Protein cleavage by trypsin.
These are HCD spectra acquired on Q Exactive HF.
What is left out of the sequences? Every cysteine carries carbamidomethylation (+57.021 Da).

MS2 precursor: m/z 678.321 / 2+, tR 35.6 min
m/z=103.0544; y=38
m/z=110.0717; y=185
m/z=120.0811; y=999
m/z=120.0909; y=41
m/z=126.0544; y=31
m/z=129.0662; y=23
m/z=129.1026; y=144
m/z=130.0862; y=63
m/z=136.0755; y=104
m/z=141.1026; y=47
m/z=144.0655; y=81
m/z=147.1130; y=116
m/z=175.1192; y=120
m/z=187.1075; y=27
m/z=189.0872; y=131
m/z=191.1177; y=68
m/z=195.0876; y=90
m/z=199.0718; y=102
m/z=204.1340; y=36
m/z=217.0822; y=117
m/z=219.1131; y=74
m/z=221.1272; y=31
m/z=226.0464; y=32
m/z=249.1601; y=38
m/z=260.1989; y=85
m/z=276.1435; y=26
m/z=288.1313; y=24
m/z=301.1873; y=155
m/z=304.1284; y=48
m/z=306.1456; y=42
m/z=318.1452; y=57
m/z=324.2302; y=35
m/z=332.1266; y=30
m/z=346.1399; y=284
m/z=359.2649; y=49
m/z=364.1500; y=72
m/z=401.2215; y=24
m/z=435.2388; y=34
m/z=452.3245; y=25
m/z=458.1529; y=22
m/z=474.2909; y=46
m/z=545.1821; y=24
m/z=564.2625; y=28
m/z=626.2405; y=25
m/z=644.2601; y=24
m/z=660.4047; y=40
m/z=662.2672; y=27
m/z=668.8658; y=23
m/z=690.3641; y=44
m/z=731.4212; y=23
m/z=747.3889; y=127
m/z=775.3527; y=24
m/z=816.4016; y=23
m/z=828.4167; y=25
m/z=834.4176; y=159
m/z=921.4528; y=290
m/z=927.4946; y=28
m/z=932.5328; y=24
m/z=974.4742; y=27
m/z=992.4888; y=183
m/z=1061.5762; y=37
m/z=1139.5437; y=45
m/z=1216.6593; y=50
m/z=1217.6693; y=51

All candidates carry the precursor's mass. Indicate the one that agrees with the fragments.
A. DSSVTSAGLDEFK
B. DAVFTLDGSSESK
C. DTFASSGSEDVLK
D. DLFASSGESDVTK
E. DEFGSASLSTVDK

C, sequence DTFASSGSEDVLK. In terms of matched b and y ions, the counts are 1 for A, 1 for B, 12 for C, 2 for D and 1 for E.

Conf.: 99%
Marked peaks: {"120.0811": "imm(F)", "129.1026": "y1-H2O", "130.0862": "y1-NH3", "147.1130": "y1", "189.0872": "a2", "191.1177": "internal-FA-CO", "199.0718": "b2-H2O", "217.0822": "b2", "219.1131": "internal-FA", "260.1989": "y2", "306.1456": "internal-FAS", "346.1399": "b3-H2O", "359.2649": "y3", "364.1500": "b3", "474.2909": "y4", "690.3641": "y6", "747.3889": "y7", "816.4016": "y8-H2O", "834.4176": "y8", "921.4528": "y9", "974.4742": "y10-H2O", "992.4888": "y10", "1139.5437": "y11"}